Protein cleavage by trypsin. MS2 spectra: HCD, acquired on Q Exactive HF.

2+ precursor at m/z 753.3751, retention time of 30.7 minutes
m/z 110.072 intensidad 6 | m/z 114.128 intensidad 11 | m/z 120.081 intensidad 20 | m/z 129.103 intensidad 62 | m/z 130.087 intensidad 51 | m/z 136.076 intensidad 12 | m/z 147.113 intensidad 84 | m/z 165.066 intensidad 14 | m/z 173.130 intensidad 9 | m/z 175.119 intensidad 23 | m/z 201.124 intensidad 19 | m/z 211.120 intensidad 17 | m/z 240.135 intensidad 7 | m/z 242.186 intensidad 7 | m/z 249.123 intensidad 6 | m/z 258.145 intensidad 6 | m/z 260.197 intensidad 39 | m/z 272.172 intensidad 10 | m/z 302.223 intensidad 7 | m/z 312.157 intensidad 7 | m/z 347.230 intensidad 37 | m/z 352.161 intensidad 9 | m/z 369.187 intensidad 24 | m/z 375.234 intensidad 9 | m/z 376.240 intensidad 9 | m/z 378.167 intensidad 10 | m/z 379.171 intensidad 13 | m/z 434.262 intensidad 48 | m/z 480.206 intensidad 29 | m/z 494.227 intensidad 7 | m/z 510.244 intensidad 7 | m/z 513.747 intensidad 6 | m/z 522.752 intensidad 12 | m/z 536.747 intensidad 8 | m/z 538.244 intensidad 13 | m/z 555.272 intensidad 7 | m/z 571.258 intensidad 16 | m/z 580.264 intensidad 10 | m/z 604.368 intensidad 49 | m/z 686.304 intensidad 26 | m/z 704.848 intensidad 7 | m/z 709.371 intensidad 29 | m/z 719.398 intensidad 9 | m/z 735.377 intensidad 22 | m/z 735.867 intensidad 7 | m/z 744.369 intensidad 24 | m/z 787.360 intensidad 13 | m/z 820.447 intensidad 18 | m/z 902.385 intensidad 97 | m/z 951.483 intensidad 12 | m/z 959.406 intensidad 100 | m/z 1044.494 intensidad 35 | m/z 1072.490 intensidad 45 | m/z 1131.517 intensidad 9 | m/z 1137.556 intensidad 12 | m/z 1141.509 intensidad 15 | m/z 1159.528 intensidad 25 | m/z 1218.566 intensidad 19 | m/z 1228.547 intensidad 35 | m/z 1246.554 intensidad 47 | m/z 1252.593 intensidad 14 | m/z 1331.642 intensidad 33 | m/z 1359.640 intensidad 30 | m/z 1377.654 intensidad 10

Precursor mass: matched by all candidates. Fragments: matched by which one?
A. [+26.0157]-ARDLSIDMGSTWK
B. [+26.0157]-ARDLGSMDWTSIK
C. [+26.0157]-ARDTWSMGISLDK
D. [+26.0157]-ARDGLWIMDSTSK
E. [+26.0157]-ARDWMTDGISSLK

Candidate E, [+26.0157]-ARDWMTDGISSLK.

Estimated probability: 85%
Fragment annotation:
mz,ion
129.103,y1-H2O
130.087,y1-NH3
147.113,y1
173.130,int(IS-CO)
201.124,int(IS)
240.135,int(GIS-H2O)
242.186,y2-H2O
258.145,int(GIS)
260.197,y2
347.230,y3
352.161,b3-NH3
369.187,b3
434.262,y4
480.206,b8++
536.747,b9++
538.244,b4-NH3
555.272,b4
571.258,b10-H2O++
580.264,b10++
604.368,y6
686.304,b5
704.848,y12++
719.398,y7
744.369,parent-H2O++
787.360,b6
820.447,y8
902.385,b7
951.483,y9
959.406,b8
1044.494,a9
1072.490,b9
1137.556,y10
1141.509,b10-H2O
1159.528,b10
1218.566,a11
1228.547,b11-H2O
1246.554,b11
1252.593,y11
1331.642,a12
1359.640,b12